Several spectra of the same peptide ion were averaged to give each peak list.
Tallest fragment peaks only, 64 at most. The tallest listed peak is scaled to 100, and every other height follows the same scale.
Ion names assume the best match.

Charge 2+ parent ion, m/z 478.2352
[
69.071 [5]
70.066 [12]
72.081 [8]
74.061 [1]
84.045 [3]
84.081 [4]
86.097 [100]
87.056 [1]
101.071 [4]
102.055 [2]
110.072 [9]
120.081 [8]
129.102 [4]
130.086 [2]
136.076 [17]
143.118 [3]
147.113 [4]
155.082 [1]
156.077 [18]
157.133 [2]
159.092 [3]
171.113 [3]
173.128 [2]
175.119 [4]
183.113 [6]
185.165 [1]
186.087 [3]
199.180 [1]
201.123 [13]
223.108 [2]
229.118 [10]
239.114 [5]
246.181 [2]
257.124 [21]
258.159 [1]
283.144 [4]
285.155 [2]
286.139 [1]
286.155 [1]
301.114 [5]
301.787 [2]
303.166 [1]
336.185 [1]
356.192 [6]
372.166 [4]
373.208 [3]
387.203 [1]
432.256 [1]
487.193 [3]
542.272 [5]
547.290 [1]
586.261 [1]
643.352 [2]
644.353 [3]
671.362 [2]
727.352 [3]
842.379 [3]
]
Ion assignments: y1 +H (156.077), y2 +T (257.124), y3 +V (356.192), y4 +W (542.272), y6 +GQ (727.352), y7 +D (842.379), b2 +ID (229.118), b3 +G (286.139), y2-H2O (239.114), a2 (201.123), internal GQ (186.087), internal WV-CO (258.159), internal WV (286.155), internal DGQ (301.114), internal GQW (372.166), internal WVT (387.203), internal DGQW (487.193), imm V (72.081), imm T (74.061), imm Q-NH3 (84.045), imm L/I (86.097), imm Q (101.071), imm H (110.072), imm W (159.092)
Likeliest peptide: IDGQWVTH
Confidence: 0.99
Theoretical neutral mass: 954.4559 Da
Backbone bonds with an ion: 7 of 7
Protein's organism: Escherichia coli
Order not fixed by the main ion series: none

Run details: In terms of species, the sample is from Escherichia coli. Fragment ions were generated by HCD.